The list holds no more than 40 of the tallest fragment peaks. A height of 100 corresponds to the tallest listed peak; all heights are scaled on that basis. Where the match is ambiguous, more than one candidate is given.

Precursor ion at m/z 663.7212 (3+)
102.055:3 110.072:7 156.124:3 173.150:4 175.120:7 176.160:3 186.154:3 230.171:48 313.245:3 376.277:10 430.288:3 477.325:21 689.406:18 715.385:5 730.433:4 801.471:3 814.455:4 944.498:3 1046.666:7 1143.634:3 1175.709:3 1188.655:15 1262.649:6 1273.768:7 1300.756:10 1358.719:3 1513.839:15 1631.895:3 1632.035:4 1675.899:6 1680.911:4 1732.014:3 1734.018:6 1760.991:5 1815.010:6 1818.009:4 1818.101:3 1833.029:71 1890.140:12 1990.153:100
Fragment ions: y1 376.277, y2 477.325, y4 689.406, y5 1046.666, y6 1175.709, b4 715.385, b5 814.455, b7 1300.756, imm. E 102.055, intact tag 230.171
Ranking:
1) [TMT6plex]-AGEK[Succinyl]VEK[TMT6plex]PDTK[TMT6plex] (85%)
2) other (15%)
Modifications: a TMT 6/10/11-plex tag on the N-terminus, succinylation on K4, a TMT 6/10/11-plex tag on K7 and a TMT 6/10/11-plex tag on K11; Elemental formula: C79[13C]12H152N17[15N]3O28; Theoretical neutral mass: 1988.1399 Da; Mass error: +1.0 ppm; Explained intensity: 29%; Source protein: Large ribosomal subunit protein eL6 (RPL6, Q02878); Organism: Homo sapiens; Measured neutral mass: 1988.142 Da

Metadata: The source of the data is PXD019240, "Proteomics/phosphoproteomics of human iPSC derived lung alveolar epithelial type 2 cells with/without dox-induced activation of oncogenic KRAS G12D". The origin of the sample is Homo sapiens. Sample details: strain: iPSC line with NKX2-1 GFP and SFTPC tdTomato reporters; material: iPSC-derived alveolar epithelial type 2 cells; genotype: doxycycline-inducible KRAS G12D in AAVS1; extract: whole proteome; tmt mix: doxycycline vs vehicle. Protease: trypsin. Instrument = Q Exactive HF-X. Note that fragments of known charge are reported as if singly charged.